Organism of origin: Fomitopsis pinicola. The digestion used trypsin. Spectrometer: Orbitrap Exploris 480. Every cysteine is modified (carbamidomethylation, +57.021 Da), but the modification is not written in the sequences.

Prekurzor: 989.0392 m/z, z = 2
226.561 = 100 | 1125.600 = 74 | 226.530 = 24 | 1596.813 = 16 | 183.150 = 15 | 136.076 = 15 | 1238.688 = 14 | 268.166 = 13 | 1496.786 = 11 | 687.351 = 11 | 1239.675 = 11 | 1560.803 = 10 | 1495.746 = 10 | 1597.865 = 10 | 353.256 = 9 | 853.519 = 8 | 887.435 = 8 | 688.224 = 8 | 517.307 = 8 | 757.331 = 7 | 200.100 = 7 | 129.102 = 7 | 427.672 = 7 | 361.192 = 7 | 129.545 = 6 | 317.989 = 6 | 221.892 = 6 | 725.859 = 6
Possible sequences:
* LGPITEQLPLVETYFTR, probability 0.90
Modified residues: none
Chemical formula: C92H145N21O27
Monoisotopic mass: 1976.0619 Da
Precursor error: +1.0 ppm
Matched intensity: 33%
Bonds covered: 5 of 16
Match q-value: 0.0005
Protein: Glycogen debranching enzyme (FOMPIDRAFT_128035, S8FR05)
Order not shown by the fragments: L1-P3, T5-Q7, P9-E12, T13-R17
Ion assignments: y9 (1125.600), y13 (1596.813), Imm-Y (136.076), y10 (1238.688), b3 (268.166), y5 (687.351)